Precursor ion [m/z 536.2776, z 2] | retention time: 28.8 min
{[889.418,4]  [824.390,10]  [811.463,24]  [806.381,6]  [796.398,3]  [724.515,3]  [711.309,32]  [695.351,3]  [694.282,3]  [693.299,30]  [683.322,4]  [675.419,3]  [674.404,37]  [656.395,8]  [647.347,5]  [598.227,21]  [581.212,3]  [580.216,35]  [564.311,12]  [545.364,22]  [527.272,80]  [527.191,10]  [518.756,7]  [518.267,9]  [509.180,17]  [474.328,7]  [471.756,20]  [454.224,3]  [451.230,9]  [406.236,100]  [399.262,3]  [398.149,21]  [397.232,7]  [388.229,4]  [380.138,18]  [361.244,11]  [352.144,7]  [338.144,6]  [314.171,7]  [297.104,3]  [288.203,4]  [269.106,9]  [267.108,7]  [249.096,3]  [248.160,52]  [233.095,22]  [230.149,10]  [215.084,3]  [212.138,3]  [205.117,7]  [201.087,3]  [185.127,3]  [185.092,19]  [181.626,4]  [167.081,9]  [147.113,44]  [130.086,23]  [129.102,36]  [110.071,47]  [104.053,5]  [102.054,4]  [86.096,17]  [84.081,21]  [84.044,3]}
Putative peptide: EMHEALLTK
Probability correct: 0.99
Calculated monoisotopic mass: 1070.5430 Da; Intensity explained: 88%; Source protein: Protein PLASTID TRANSCRIPTIONALLY ACTIVE 12, chloroplastic (PTAC12, F4IHY7); Residues: 428-436; Species: Arabidopsis thaliana; Measured neutral mass: 1070.541 Da; Order taken from the database: none
Assigned peaks: 84.044 (imm E-H2O), 84.081 (imm K-NH3), 86.096 (imm L/I), 102.054 (a1), 104.053 (imm M), 110.071 (imm H), 129.102 (y1-H2O), 130.086 (y1-NH3), 147.113 (y1), 185.127 (internal-AL), 201.087 (internal-EA), 230.149 (y2-H2O), 233.095 (a2), 248.160 (y2), 249.096 (internal-HE-H2O), 267.108 (internal-HE), 269.106 (internal-MH), 314.171 (internal-EAL), 338.144 (internal-HEA), 361.244 (y3), 380.138 (b3-H2O), 397.232 (y7-H2O++), 398.149 (b3), 399.262 (internal-ALLT), 406.236 (y7++), 451.230 (internal-HEAL), 454.224 (b8-H2O++), 471.756 (y8++), 474.328 (y4), 509.180 (b4-H2O), 527.191 (b4), 527.272 (p-H2O++), 545.364 (y5), 580.216 (b5-H2O), 598.227 (b5), 656.395 (y6-H2O), 674.404 (y6), 693.299 (b6-H2O), 711.309 (b6), 796.398 (a7), 806.381 (b7-H2O), 811.463 (y7), 824.390 (b7)

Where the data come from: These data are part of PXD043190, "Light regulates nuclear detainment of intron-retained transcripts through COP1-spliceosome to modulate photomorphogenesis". The sample was obtained from Arabidopsis thaliana. Sample conditions: genotype: DCS3 overexpression (HA tag); treatment: immunoprecipitation bait DCS3 (HA tag). Protease used: trypsin. Precursors were fragmented using HCD; instrument: Orbitrap Fusion.